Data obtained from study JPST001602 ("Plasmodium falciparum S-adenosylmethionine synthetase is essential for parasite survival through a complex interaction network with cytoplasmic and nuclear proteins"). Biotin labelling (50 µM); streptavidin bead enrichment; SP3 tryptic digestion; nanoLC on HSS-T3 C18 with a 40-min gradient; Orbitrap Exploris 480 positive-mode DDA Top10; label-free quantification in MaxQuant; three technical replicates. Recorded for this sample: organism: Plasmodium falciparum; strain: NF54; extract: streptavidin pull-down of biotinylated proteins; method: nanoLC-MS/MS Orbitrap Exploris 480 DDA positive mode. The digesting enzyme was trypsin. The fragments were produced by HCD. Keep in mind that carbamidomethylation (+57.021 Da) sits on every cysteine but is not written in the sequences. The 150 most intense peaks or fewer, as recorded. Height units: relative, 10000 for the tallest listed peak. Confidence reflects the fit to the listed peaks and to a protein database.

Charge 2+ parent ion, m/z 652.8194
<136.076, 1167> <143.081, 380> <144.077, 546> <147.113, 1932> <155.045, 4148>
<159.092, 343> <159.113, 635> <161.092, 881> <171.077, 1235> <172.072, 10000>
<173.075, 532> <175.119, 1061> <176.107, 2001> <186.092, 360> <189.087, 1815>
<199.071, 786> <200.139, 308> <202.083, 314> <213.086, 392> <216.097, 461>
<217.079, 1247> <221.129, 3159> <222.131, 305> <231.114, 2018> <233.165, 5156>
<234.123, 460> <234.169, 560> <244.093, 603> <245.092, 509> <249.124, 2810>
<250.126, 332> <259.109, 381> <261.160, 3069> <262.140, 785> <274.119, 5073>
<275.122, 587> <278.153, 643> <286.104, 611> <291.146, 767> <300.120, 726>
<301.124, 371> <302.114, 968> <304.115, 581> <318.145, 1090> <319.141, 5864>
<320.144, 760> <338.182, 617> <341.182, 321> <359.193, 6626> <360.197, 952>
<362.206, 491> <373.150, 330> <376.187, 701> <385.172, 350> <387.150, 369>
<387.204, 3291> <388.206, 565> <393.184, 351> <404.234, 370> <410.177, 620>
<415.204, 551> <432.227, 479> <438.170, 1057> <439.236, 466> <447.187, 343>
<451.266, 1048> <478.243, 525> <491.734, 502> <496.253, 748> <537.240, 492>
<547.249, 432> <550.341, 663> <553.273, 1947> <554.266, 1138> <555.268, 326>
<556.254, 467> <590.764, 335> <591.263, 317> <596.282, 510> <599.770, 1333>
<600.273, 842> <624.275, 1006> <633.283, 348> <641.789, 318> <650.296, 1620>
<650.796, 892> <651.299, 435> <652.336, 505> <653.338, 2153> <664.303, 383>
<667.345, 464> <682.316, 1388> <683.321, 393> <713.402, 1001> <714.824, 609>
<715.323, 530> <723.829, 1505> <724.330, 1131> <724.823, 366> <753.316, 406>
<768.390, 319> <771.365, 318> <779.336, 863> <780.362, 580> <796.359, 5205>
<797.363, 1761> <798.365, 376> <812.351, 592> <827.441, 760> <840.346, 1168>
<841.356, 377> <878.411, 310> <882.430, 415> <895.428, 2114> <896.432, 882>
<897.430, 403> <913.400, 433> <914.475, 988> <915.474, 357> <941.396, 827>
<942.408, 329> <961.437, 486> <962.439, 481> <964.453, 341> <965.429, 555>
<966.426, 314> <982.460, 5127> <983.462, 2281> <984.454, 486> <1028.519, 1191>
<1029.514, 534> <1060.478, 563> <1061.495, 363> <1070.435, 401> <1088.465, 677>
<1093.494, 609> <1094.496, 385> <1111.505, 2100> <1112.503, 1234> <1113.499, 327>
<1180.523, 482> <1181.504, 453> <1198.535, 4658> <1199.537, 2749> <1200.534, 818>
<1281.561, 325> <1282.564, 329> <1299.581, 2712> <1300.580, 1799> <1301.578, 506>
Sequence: EFNSNYVLYR
P(correct): 0.90
Other possibilities: none found
Precursor mass error: +3.5 ppm; Explained intensity: 8%; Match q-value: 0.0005; Neutral mass: 1303.624 Da; Order not fixed by the main ion series: E1-F2
Ions assigned: 175.119: y1, 338.182: y2, 451.266: y3, 550.341: y4, 713.402: y5, 827.441: y6, 914.475: y7, 1028.519: y8, 259.109: b2-H2O, 373.150: b3-H2O, 249.124: a2, 136.076: Y immonium, 250.126: a2 iso1, 915.474: y7 iso1, 1029.514: y8 iso1